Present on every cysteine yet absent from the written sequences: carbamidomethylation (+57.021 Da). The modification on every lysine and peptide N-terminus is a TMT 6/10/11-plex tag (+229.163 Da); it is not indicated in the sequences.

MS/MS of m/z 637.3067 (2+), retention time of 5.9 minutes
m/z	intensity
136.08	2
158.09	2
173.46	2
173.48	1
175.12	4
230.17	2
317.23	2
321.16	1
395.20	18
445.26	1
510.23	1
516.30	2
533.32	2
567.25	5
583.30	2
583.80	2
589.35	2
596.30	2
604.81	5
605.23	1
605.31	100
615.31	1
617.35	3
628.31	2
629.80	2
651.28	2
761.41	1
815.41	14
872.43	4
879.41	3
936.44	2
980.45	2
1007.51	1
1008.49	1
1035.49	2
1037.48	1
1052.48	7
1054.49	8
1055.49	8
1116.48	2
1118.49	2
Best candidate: GGTATM(ox)DGYR
Assignment confidence: confident, 99%
Formula: C49[13C]4H85N14[15N]O19S
Precursor error: +1.3 ppm
Bonds covered: 7 of 9
Measured neutral mass: 1272.599 Da
Stretches of unproven order: G1-T3
Fragment assignments: Y immonium at 136.08, y1-NH3 at 158.09, y1 at 175.12, cleaved tag at 230.17, y2-NH3 at 321.16, y3 at 395.20, b3 at 445.26, y4 at 510.23, b4 at 516.30, a5 at 589.35, precursor-CH4SO²⁺ at 605.31, b5 at 617.35, precursor-H2O²⁺ at 628.31, b7-CH4SO at 815.41, b8-CH4SO at 872.43, b7 at 879.41, b8 at 936.44

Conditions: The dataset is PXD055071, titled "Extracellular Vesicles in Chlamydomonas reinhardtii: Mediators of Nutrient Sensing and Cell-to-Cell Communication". Sample organism: Chlamydomonas reinhardtii. The protease used was trypsin. The instrument was Orbitrap Fusion, and the fragmentation method was HCD.